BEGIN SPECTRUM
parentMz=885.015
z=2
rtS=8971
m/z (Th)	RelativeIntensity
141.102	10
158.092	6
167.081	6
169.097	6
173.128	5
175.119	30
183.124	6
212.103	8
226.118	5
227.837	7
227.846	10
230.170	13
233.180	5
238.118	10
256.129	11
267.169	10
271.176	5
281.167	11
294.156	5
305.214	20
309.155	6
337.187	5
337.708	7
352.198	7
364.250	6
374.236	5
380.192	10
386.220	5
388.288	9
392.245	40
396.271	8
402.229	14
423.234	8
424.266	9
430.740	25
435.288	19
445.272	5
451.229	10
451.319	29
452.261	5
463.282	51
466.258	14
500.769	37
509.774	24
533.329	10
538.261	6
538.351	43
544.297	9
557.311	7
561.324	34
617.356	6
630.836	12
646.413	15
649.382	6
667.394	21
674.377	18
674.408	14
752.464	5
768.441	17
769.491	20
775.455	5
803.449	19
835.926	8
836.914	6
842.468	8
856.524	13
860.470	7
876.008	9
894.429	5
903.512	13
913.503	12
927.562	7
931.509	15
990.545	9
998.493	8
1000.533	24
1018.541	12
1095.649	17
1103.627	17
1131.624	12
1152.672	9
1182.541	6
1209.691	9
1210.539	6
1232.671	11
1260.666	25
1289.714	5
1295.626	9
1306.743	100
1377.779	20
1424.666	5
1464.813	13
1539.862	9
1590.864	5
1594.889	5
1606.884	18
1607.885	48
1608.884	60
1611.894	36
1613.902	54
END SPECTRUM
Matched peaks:
158.092 y1-NH3
175.119 y1
212.103 internal PGG
226.118 internal APG
238.118 internal ASP-H2O
256.129 internal ASP
271.176 y2-NH3
305.214 cleaved tag
309.155 internal PGGP
364.250 a1
380.192 internal PGGPA
392.245 b1
435.288 a2
445.272 b2-H2O
451.229 internal PGGPAA
463.282 b2
617.356 b4
674.377 b5
752.464 y7-NH3
769.491 y7
842.468 b7
856.524 y8
876.008 p-H2O++
913.503 b8
927.562 y9
1000.533 b9
1095.649 y11
1152.672 y12
1209.691 y13
1289.714 y14-NH3
1306.743 y14
1377.779 y15
ID: [+304.2071]-SAPGGPAASPSALLLR (prob. 99%)
Theoretical neutral mass: 1768.0168 Da
Share of listed intensity explained: 36%
Backbone bonds with an ion: 9 of 15
Organism: Homo sapiens
Precursor neutral mass: 1768.015 Da

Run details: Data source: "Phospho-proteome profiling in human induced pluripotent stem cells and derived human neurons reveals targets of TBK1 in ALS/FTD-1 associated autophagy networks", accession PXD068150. Sample: Homo sapiens. The study identifies TBK1 phosphorylation targets linked to ALS/FTD by comparing isogenic induced pluripotent stem cell lines with different TBK1 genotypes, both as proliferating stem cells and as induced excitatory neurons. Samples were multiplexed with TMTpro 18-plex labels and analysed by phosphoproteomics normalised to protein abundance. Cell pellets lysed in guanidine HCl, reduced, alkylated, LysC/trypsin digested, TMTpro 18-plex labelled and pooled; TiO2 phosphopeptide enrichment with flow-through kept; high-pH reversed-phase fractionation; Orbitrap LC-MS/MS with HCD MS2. Conditions of this sample: method: TMTpro 18-plex, Orbitrap HCD MS2. Protease used: trypsin. MS2 fragmentation method: HCD.